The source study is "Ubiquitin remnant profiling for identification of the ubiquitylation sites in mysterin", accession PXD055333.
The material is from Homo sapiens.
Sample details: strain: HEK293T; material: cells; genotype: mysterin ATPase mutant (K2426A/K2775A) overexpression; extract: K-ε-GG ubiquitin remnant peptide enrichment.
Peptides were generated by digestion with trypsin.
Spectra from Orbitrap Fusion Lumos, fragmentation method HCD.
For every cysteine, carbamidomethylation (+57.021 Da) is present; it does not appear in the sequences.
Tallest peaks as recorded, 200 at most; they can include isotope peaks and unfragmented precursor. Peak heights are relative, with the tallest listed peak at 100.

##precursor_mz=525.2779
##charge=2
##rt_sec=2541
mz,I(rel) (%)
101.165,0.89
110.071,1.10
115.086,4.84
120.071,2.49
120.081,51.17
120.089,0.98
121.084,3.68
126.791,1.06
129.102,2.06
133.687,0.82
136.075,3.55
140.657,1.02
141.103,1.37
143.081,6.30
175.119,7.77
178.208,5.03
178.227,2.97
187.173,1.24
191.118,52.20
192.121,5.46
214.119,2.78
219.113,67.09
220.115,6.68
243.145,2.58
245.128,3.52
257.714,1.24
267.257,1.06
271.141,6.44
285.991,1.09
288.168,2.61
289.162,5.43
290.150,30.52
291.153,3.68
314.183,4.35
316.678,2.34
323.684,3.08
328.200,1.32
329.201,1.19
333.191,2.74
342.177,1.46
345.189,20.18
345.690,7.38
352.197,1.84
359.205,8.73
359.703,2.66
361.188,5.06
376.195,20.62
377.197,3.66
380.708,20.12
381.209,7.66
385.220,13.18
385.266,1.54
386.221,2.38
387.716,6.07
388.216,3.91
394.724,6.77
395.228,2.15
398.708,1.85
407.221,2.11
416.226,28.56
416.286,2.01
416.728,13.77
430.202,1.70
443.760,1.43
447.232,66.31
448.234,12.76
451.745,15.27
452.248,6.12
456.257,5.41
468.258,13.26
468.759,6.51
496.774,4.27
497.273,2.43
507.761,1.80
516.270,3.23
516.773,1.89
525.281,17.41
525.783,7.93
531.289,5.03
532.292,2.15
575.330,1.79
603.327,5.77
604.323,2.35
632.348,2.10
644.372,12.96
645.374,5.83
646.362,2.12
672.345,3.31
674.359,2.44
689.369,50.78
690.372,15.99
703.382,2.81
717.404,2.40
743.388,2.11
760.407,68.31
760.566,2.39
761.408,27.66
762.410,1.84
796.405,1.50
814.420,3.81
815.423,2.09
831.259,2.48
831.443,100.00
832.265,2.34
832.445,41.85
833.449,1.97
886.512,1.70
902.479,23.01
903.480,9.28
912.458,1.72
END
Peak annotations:
* 831.44 = y7
* 760.41 = y6
* 219.11 = b2
* 447.23 = y4
* 191.12 = a2
* 120.08 = imm(F)
* 689.37 = y5
* 832.45 = y7 isotope
* 290.15 = b3
* 416.23 = y7++
* 761.41 = y6 isotope
* 902.48 = y8
* 376.20 = y3
* 345.19 = y5++
* 380.71 = y6++
* 525.28 = prec++
* 690.37 = y5 isotope
* 451.75 = y8++
* 416.73 = y7++ isotope
* 385.22 = internal AAK(gg)
* 448.23 = y4 isotope
* 903.48 = y8 isotope
* 525.78 = prec++ isotope
* 175.12 = y1
* 381.21 = y6++ isotope
* 345.69 = y5++ isotope
* 220.12 = b2 isotope
* 143.08 = internal AA
* 452.25 = y8++ isotope
* 603.33 = b5
* 192.12 = a2 isotope
* 289.16 = y2
* 456.26 = internal AAAK(gg)
* 361.19 = b4
* 115.09 = internal AA-CO
* 314.18 = internal AK(gg)
* 814.42 = y7-NH3
* 121.08 = imm(F) isotope
* 291.15 = b3 isotope
* 377.20 = y3 isotope
* 672.35 = y5-NH3
* 516.27 = prec-H2O++
* 214.12 = internal AAA
* 333.19 = a4
* 674.36 = b6
* 386.22 = internal AAK(gg) isotope
* 407.22 = y7-H2O++
* 743.39 = b7-H2O
* 815.42 = y7-NH3 isotope
* 833.45 = y7 2nd isotope
* 516.77 = prec-H2O++ isotope
* 762.41 = y6 2nd isotope
* 575.33 = a5
* 430.20 = y4-NH3
Candidates:
#1 FAAAK(gg)ASNR, probability 99%
Matched intensity: 84% | Protein: E3 ubiquitin-protein ligase RNF213 (RNF213, Q63HN8) | Residues: 2964-2972 | Termini: one end was not made by the enzyme | Residues the ladder does not order: none